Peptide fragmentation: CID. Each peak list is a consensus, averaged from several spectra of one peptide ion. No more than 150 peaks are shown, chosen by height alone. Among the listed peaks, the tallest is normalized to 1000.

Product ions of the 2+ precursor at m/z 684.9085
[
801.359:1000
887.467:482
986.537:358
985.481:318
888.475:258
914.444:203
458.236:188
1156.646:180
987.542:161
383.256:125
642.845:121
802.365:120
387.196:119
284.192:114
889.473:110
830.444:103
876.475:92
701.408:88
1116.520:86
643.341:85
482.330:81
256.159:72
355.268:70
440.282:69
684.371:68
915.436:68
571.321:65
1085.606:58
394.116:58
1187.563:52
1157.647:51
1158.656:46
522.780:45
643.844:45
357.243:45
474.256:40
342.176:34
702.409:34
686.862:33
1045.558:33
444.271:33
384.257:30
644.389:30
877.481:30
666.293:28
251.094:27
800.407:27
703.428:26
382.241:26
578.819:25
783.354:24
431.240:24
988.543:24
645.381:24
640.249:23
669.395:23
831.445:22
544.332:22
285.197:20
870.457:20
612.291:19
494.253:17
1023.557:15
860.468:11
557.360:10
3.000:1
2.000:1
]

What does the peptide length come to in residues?
Peptide length = 14 residues.

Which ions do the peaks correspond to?
ion	m/z
y3 +PIK	357.243
y4 +S	444.271
y5 +I	557.360
y6 +S	644.389
y7 +G	701.408
y8 +E	830.444
y9 +G	887.467
y10 +V	986.537
y11 +V	1085.606
y12 +A	1156.646
y12^2+	578.819
b3 +IVA	284.192
b4 +V	383.256
b5 +V	482.330
y9-NH3	870.457
a4	355.268
internal-VVG	256.159
b3 isotope	285.197
b4 isotope	384.257
y7 isotope	702.409
y8 isotope	831.445
y9 isotope	888.475
y9 2nd isotope	889.473
y10 isotope	987.542
y10 2nd isotope	988.543
y12 isotope	1157.647
y12 2nd isotope	1158.656

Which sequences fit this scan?
1) IVAVVGEGSISPIK, probability 99%

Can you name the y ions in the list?
y3, y4, y5, y6, y7, y8, y9, y10, y11 and y12.

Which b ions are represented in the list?
b3, b4 and b5.

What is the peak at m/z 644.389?
Peak at m/z 644.389, assigned y6: the last 6 residues (SISPIK), charge 1+.